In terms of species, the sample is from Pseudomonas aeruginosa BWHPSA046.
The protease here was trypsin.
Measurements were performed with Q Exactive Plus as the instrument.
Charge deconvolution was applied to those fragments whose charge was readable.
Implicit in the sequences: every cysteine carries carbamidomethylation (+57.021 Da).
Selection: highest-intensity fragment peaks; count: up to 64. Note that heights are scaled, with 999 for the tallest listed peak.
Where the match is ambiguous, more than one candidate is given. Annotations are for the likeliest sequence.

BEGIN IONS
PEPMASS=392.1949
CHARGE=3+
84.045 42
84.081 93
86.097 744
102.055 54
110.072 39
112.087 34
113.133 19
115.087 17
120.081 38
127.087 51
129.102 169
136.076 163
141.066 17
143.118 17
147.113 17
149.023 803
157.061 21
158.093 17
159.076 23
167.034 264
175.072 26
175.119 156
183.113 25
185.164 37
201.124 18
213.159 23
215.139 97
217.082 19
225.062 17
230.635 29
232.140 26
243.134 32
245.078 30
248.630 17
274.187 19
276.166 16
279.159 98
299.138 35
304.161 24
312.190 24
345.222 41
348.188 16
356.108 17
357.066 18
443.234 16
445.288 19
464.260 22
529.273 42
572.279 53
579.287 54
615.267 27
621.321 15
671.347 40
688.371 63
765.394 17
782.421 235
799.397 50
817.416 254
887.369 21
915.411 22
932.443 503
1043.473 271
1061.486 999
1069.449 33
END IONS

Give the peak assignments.
84.05 [imm(E-H2O)] | 86.10 [imm(L/I)] | 102.06 [imm(E)] | 112.09 [imm(R-NH3)] | 158.09 [y1-NH3] | 175.12 [y1] | 215.14 [a2] | 217.08 [int. ED-CO] | 230.64 [y3++] | 243.13 [b2] | 245.08 [int. ED] | 304.16 [y2] | 443.23 [y3-NH3] | 572.28 [y4-NH3] | 671.35 [y5-NH3] | 688.37 [y5] | 817.42 [y6] | 915.41 [y7-NH3] | 932.44 [y7] | 1043.47 [y8-H2O] | 1061.49 [y8]

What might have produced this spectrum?
IEDEVERER
Match probability: 0.99
Alternative assignments: none close

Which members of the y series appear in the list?
y1, y2, y3, y5, y6, y7 and y8.

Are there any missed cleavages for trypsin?
Cleavage did not occur after R7; the total is 1.

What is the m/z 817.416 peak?
m/z 817.416 = y6; the last 6 residues (EVERER), charge 1+.